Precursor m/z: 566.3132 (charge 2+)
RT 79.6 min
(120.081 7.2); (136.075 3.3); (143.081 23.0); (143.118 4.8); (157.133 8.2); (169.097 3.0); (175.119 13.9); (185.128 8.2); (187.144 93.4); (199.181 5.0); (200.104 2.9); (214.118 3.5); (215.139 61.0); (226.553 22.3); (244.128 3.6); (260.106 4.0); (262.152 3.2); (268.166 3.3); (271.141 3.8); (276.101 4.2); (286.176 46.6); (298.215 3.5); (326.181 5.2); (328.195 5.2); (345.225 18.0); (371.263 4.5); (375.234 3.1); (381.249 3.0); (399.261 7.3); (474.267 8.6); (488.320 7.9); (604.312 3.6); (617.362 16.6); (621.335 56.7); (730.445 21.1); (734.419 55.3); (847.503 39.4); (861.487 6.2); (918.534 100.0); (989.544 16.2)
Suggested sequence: AAAGMLELLSR (50%); alternatively AAAGMLEILSR (50%)
Mass alone cannot separate the I and L versions.
Ions assigned for the first candidate:
mz,ion
143.081,b2
175.119,y1
214.118,b3
262.152,y2
271.141,b4
375.234,y3
488.320,y4
617.362,y5
730.445,y6
861.487,y7
989.544,y9

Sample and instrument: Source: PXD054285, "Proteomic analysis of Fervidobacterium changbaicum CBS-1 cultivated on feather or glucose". The biological source of the sample is Fervidobacterium changbaicum. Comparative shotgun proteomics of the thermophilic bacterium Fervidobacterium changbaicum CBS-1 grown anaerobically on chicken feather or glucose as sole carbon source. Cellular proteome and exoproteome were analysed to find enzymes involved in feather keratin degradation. Peptides were generated by digestion with trypsin. The instrument used was Orbitrap Exploris 480.